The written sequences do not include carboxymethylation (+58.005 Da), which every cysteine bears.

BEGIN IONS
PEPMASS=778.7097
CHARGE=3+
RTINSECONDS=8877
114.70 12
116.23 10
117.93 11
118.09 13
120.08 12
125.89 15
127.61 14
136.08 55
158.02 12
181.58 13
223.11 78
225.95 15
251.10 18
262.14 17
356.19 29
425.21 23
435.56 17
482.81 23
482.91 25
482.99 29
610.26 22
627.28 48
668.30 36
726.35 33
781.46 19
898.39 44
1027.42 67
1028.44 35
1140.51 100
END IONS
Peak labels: 262.14 is y2 +S[Formyl]K; 425.21 is y3 +Y; 668.30 is y5 +NE; 898.39 is y7 +TE; 1027.42 is y8 +E; 1140.51 is y9 +L; 251.10 is b2 +SY; 627.28 is b5 +YNV; 726.35 is b6 +V; 610.26 is b5-NH3; 223.11 is a2; 356.19 is internal LQN; 136.08 is imm. Y
Best match: SYYNVVLQNILETENEYS[Formyl]K
Reliability: good, 90%
Chemical formula: C104H156N24O37 | Error: +0.4 ppm | Explained intensity: 68% | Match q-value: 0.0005 | Organism: Homo sapiens

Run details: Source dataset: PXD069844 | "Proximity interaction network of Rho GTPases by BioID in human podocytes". The sample originates from Homo sapiens. Doxycycline-induced BirA-Rho GTPase, 50 uM biotin 16 h, RIPA lysis, streptavidin pulldown, gel stacking band, trypsin digestion, nanoLC 3 h gradient, Orbitrap Fusion HCD, Mascot search. Sample conditions: material: immortalized podocytes, streptavidin pulldown; treatment: BioID bait Rac1; genotype: nucleotide-free mutant. Proteolytic enzyme: trypsin. The instrument was Orbitrap Fusion.